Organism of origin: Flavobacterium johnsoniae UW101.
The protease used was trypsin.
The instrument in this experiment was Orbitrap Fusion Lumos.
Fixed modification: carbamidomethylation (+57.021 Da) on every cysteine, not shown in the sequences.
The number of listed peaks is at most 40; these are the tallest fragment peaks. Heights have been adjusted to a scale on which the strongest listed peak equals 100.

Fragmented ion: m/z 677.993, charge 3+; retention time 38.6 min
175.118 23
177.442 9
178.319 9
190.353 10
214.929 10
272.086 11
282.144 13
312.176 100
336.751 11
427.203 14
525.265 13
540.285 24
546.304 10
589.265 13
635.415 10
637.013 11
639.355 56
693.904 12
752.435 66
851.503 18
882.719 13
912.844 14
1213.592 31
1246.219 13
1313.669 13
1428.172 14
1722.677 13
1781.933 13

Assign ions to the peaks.
y1 +R: 175.118
y2 +H: 312.176
y3 +D: 427.203
y4 +L: 540.285
y5 +V: 639.355
y6 +I: 752.435
y7 +V: 851.503
y10 +SDC: 1213.592
b3-NH3: 282.144

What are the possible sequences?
{"QGLEEYVSDCVIVLDHR": "99%"}

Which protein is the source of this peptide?
non-specific serine/threonine protein kinase (Fjoh_4008, A5FCQ4), residues 186 to 202.

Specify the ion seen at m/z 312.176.
The ion at m/z 312.176 is y2, corresponding to the last 2 residues (HR), charge 1+.

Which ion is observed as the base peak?
What appears at m/z 312.176 is y2, namely the last 2 residues (HR), charge 1+.